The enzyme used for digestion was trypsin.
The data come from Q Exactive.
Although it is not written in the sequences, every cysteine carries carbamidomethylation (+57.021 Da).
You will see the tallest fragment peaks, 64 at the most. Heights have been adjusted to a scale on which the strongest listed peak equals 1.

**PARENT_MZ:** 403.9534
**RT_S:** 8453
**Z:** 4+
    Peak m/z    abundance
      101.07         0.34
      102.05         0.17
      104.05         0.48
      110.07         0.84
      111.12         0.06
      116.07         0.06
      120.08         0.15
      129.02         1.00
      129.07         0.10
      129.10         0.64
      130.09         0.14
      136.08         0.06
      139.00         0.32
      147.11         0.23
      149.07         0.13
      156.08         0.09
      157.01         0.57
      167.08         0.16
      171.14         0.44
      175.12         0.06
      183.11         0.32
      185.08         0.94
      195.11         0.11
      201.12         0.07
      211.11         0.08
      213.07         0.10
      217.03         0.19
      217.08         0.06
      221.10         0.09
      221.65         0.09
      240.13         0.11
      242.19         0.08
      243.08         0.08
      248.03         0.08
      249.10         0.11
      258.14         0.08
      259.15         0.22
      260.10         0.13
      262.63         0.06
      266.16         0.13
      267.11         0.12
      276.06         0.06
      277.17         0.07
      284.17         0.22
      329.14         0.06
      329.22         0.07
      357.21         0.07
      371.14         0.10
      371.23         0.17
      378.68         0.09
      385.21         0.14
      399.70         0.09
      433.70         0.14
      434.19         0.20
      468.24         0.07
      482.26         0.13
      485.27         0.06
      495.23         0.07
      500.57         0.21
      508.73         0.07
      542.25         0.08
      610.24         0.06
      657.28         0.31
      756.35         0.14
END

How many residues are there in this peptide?
It contains 13 residues.

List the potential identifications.
1. IKEVQMQVDEEHK, probability 90%

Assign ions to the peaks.
147.11	y1
284.17	y2
542.25	y4
657.28	y5
329.14	y5²⁺
756.35	y6
378.68	y6²⁺
500.57	y12³⁺
242.19	b2
371.23	b3
129.10	y1-H2O
130.09	y1-NH3
266.16	y2-H2O
262.63	y4-H2O²⁺
433.70	y7-H2O²⁺
434.19	y7-NH3²⁺
399.70	p-NH3⁴⁺
357.21	internal-KEV
485.27	internal-KEVQ
101.07	Q immonium
102.05	E immonium
104.05	M immonium
110.07	H immonium

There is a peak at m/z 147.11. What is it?
m/z 147.11 = y1; the last residue (K), charge 1+.